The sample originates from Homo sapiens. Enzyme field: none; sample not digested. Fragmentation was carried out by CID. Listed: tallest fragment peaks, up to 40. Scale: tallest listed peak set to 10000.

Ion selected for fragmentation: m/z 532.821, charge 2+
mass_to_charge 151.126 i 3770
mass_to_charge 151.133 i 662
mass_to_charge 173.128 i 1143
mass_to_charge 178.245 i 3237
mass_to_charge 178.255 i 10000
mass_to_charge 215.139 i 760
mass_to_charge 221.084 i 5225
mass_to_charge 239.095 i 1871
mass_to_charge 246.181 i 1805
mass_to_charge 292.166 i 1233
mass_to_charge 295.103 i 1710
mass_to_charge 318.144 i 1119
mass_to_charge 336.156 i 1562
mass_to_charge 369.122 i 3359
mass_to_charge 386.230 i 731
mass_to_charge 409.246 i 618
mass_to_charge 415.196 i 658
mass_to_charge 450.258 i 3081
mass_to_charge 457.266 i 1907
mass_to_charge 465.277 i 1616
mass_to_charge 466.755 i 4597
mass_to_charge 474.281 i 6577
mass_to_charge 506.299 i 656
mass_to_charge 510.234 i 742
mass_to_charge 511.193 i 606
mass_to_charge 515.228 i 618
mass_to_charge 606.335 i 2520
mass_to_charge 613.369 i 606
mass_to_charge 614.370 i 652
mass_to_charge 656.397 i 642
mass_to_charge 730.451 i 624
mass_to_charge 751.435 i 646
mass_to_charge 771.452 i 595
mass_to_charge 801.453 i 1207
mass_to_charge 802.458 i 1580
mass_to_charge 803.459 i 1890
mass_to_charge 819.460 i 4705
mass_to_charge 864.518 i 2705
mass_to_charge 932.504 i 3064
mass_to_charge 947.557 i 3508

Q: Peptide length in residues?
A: The peptide has 9 residues.

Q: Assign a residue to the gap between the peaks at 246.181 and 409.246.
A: The step is 163.065; tyrosine (Y) has residue mass 163.063 and matches it.

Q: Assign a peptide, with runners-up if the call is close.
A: SLLQTLYKV - confident

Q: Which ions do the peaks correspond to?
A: 173.128: a2, 246.181: y2, 409.246: y3, 465.277: b8-H2O^2, 474.281: b8^2, 506.299: internal-TLYK, 656.397: b6, 751.435: y6, 801.453: b7-H2O, 819.460: b7, 864.518: y7, 947.557: b8

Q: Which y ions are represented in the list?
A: y2, y3, y6 and y7.

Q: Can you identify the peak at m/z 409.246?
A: m/z 409.246 is y3: the last 3 residues (YKV), charge 1+.

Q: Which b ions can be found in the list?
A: b6, b7 and b8.